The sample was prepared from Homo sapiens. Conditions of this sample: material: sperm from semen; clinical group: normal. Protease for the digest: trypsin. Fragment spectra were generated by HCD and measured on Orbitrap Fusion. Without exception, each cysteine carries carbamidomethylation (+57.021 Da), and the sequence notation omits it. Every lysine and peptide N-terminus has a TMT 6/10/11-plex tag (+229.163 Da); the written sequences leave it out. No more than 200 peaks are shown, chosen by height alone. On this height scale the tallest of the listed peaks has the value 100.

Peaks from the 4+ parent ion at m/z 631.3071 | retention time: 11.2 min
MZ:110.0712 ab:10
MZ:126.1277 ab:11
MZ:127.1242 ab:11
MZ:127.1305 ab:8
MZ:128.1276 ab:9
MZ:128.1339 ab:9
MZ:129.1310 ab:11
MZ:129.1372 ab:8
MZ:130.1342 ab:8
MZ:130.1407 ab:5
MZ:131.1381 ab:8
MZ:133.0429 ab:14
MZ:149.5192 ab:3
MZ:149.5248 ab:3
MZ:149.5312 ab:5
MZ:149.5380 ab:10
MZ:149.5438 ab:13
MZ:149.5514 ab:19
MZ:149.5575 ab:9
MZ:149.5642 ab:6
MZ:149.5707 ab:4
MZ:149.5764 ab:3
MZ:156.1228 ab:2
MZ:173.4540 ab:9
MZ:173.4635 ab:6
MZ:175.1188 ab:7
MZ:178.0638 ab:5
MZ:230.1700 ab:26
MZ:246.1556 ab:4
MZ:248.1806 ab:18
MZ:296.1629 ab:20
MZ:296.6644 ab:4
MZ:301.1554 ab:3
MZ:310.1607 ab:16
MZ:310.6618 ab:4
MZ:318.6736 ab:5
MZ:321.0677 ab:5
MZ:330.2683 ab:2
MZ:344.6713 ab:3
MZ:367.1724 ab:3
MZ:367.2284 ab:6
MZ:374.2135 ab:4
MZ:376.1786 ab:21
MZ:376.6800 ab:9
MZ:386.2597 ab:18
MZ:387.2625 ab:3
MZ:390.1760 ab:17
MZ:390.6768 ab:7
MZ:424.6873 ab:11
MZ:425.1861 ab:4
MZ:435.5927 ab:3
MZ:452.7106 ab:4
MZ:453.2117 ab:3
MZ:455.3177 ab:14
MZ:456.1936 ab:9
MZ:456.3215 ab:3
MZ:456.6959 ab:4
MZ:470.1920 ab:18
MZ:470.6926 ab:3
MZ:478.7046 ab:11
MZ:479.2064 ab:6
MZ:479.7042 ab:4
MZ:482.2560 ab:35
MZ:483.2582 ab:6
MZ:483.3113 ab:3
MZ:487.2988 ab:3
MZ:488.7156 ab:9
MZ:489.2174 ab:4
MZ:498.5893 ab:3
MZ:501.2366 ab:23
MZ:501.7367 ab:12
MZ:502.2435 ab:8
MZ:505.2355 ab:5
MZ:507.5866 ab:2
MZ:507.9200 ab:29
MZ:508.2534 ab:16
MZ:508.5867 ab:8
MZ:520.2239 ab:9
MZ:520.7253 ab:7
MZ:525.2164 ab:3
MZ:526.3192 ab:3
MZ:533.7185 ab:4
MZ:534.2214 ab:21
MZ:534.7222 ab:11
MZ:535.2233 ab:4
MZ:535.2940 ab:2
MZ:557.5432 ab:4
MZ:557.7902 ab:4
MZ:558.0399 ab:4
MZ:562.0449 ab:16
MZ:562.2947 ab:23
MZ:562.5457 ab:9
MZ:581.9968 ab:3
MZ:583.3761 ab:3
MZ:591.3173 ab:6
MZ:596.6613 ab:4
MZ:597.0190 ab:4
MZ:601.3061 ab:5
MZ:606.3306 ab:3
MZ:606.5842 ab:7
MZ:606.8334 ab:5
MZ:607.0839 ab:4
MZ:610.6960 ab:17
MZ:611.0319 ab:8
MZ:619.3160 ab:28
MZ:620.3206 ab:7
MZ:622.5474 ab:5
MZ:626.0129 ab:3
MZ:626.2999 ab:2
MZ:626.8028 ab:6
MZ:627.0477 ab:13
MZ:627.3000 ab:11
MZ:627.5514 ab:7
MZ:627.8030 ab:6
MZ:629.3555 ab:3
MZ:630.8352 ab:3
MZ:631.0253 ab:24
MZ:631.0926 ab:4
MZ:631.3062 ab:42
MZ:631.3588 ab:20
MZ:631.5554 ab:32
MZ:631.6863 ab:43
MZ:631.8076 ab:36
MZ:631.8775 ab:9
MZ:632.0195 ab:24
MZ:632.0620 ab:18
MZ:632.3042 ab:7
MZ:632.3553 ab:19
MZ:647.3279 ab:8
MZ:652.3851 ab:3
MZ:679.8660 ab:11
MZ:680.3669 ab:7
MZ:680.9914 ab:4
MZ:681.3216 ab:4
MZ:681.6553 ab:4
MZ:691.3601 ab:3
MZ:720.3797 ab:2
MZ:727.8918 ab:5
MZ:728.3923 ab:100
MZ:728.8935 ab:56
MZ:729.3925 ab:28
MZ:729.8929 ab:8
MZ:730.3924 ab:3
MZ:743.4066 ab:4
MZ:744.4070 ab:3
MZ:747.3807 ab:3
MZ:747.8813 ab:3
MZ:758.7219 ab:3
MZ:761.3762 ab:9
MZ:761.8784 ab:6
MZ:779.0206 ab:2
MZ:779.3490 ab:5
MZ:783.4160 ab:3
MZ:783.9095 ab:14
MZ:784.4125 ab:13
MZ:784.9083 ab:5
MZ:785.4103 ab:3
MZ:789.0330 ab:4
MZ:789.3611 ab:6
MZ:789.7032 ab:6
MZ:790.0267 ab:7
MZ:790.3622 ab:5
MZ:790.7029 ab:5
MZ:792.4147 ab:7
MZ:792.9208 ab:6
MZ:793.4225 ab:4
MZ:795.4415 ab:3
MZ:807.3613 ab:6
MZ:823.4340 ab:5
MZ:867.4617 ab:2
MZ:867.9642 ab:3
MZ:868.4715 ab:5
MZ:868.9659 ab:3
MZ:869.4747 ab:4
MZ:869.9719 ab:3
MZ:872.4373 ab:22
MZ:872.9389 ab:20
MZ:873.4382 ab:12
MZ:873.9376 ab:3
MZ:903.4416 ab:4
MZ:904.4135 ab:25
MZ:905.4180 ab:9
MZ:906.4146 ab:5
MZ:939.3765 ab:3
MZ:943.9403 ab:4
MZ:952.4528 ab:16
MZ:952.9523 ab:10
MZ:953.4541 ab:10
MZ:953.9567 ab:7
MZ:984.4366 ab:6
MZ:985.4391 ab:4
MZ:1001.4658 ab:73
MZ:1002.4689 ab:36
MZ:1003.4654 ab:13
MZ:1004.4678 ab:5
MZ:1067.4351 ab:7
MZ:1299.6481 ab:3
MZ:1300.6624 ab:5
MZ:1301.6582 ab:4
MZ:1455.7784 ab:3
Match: HN(+0.98)HCCQPKPPCCIQAR
Reliability: 0.99
Elemental formula: C98[13C]8H170N32[15N]2O29S4 | Calculated monoisotopic mass: 2521.1965 Da | Mass error: +1.1 ppm | Protein match: Sperm mitochondrial-associated cysteine-rich protein (SMCP, P49901) | Location: 55-70 | Observed mass: 2521.199 Da | Order taken from the database: none
Peak identities:
ion	m/z
y(10)++	728.3923
y(8)	1001.4658
y(10)++ isotope	728.8935
precursor++++	631.3062
precursor++++ 2nd isotope	631.8076
y(8) isotope	1002.4689
b(2)	482.2560
precursor++++ isotope	631.5554
b(8)+++	507.9200
y(10)++ 2nd isotope	729.3925
b(3)	619.3160
intact tag	230.1700
y(7)	904.4135
y(8)++	501.2366
y(12)++	872.4373
b(6)++	534.2214
y(12)++ isotope	872.9389
b(5)++	470.1920
precursor++++ 3rd isotope	632.0620
b(4)++	390.1760
b(8)+++ isotope	508.2534
b(3)++	310.1607
y(13)++	952.4528
imm C(cam)	133.0429
y(11)-NH3++	783.9095
int(PK)	455.3177
y(11)-NH3++ isotope	784.4125
precursor-NH3++++	627.0477
y(8) 2nd isotope	1003.4654
y(8)++ isotope	501.7367
y(12)++ 2nd isotope	873.4382
b(6)++ isotope	534.7222
reporter	127.1242
y(9)++	679.8660
reporter	126.1277
reporter	129.1310
precursor-NH3++++ isotope	627.3000
imm H	110.0712
y(13)++ isotope	952.9523
y(13)++ 2nd isotope	953.4541
reporter	128.1276
b(8)++	761.3762
y(7) isotope	905.4180
reporter	128.1339
reporter	129.1372
reporter	131.1381
reporter	127.1305
y(10)++ 3rd isotope	729.8929
y(5)	647.3279
b(8)+++ 2nd isotope	508.5867
reporter	130.1342
y(1)	175.1188
y(13)++ 3rd isotope	953.9567
precursor-NH3++++ 2nd isotope	627.5514
y(9)++ isotope	680.3669
b(6)	1067.4351
b(4)++ isotope	390.6768
y(11)++	792.4147
b(3) isotope	620.3206
y(6)	807.3613
a(3)	591.3173
b(1)	367.2284
b(2) isotope	483.2582
y(8)-NH3	984.4366
precursor-NH3++++ 3rd isotope	627.8030
precursor-H2O++++	626.8028
y(11)++ isotope	792.9208
b(8)++ isotope	761.8784
y(8) 3rd isotope	1004.4678
reporter	130.1407
y(11)-NH3++ 2nd isotope	784.9083
b(3)-H2O	601.3061
int(CC)	321.0677
b(4)	779.3490
y(7) 2nd isotope	906.4146
y(2)	246.1556
y(11)++ 2nd isotope	793.4225
y(7)++	452.7106
b(6)++ 2nd isotope	535.2233
y(14)+++	680.9914
b(3)++ isotope	310.6618
y(13)-NH3++	943.9403
y(8)-NH3 isotope	985.4391
y(3)	374.2135
int(CQPK)	743.4066
y(14)+++ isotope	681.3216
y(14)+++ 2nd isotope	681.6553
y(12)++ 3rd isotope	873.9376
y(7)++ isotope	453.2117
b(5)++ isotope	470.6926
b(6)-H2O++	525.2164
b(3)-H2O++	301.1554
y(10)	1455.7784
y(4)	487.2988
int(PK) isotope	456.3215
int(QPK)	583.3761
int(CQPK) isotope	744.4070
y(11)-NH3++ 3rd isotope	785.4103
b(5)	939.3765